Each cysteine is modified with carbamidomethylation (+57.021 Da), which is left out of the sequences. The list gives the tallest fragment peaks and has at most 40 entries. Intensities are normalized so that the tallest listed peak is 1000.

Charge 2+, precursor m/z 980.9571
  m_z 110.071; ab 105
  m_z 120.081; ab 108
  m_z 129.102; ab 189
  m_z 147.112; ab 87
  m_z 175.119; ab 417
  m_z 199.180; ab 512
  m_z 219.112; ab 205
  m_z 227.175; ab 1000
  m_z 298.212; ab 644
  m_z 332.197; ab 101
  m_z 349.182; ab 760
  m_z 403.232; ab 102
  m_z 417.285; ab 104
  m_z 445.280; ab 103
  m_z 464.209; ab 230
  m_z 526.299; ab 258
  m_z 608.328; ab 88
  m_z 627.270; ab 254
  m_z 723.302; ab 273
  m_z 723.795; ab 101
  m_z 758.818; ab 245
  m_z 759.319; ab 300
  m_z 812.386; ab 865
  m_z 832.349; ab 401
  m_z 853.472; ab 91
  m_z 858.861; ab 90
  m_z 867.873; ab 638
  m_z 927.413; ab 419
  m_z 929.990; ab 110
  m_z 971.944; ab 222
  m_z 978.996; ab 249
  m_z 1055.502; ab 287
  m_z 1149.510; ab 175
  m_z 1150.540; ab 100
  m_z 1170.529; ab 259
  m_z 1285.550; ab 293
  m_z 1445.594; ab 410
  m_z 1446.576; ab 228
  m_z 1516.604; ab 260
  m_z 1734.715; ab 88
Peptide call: LLAFACDDKDGKYDSSR (99%)
Modifications: only the fixed ones
Error: +0.0 ppm
Explained intensity: 86%
Bonds covered: 13 of 16
Observed mass: 1959.900 Da
Order not fixed by the main ion series: G11-K12
Assignments: 175.119 y1; 349.182 y3; 464.209 y4; 627.270 y5; 812.386 y7; 927.413 y8; 1055.502 y9; 1170.529 y10; 1285.550 y11; 1445.594 y12; 723.302 y12^2+; 1516.604 y13; 758.818 y13^2+; 832.349 y14^2+; 1734.715 y15; 867.873 y15^2+; 227.175 b2; 298.212 b3; 445.280 b4; 1149.510 b10; 858.861 y15-H2O^2+; 199.180 a2; 417.285 a4; 971.944 precursor-H2O^2+; 219.112 AF internal; 332.197 LAF internal; 403.232 LAFA internal; 120.081 imm. F; 759.319 y13^2+ M+1

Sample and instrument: Sample from Homo sapiens. Sample conditions: run type: fraction series; strain: HCCLM3; material: cells; health: hepatocellular carcinoma; method: Q Exactive, data-dependent LC-MS/MS. Ions fragmented via HCD.